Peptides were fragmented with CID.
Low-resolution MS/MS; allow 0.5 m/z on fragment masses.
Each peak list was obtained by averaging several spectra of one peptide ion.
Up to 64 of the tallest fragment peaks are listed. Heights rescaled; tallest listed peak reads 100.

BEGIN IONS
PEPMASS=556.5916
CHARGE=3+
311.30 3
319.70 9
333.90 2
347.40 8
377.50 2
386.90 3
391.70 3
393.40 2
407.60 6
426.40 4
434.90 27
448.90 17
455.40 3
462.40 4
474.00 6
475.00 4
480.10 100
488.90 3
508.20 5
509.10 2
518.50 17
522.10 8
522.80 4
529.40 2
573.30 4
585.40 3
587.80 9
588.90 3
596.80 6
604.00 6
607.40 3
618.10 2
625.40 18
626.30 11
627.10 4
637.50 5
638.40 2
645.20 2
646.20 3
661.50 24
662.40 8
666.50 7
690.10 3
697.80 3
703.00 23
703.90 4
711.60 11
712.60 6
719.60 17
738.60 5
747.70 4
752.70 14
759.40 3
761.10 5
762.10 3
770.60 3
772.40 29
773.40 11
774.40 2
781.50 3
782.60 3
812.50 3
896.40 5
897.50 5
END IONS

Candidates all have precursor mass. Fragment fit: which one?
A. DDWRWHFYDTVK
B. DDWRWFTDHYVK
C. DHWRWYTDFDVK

Final answer: A, DDWRWHFYDTVK. Matched b and y ions per candidate: 17 for A, 9 for B and 5 for C.

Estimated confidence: 99%
Marked peaks:
| m/z | ion |
|---|---|
| 347.40 | y3 |
| 448.90 | b6(2+) |
| 462.40 | y4 |
| 480.10 | y10(3+) |
| 518.50 | y11(3+) |
| 573.30 | b4 |
| 625.40 | y5 |
| 661.50 | b9(2+) |
| 703.00 | b10-H2O(2+) |
| 719.60 | y10(2+) |
| 759.40 | b5 |
| 772.40 | y6 |
| 773.40 | y6 isotope |
| 896.40 | b6 |